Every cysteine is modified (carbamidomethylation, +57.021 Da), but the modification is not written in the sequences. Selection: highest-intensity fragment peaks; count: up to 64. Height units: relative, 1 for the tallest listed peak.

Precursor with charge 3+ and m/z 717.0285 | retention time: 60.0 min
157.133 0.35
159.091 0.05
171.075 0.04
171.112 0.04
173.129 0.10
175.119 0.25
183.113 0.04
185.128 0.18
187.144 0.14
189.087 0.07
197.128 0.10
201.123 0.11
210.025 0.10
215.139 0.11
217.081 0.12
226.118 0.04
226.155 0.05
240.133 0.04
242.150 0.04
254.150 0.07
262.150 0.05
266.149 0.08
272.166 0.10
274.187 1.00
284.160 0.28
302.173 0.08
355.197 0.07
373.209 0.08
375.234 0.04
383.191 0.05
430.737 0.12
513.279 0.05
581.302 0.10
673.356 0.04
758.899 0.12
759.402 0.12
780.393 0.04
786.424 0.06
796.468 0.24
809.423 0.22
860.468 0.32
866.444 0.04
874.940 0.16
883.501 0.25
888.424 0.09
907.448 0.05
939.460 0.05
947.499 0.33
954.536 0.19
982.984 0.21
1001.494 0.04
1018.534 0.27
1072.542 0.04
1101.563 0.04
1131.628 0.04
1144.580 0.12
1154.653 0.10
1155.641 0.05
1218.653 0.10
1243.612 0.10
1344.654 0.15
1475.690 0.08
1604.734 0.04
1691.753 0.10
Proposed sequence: ALSEMTGNALPYDRIQDVR (99%)
Chemical formula: C91H149N27O31S
Precursor error: +0.1 ppm
Protein match: NADH-ubiquinone oxidoreductase 75 kDa subunit, mitochondrial (DPMN_161257, A0A9D4IPI0)
Stretches of unproven order: A1-L2, G7-N8, A9-L10, P11-D17
Marked peaks:
  157.13 a2
  175.12 y1
  185.13 b2
  254.15 b3-H2O
  274.19 y2
  383.19 b4-H2O
  513.28 internal-DRIQ
  581.30 y9++
  673.36 y11++
  758.90 y13++
  759.40 y13++ isotope
  809.42 y14++
  874.94 y15++
  939.46 y16++
  982.98 y17++
  1144.58 y9-NH3

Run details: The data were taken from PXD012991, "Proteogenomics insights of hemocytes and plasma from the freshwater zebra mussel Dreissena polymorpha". Source organism: Dreissena polymorpha. For digestion, trypsin was used. Note that the instrument was Q Exactive.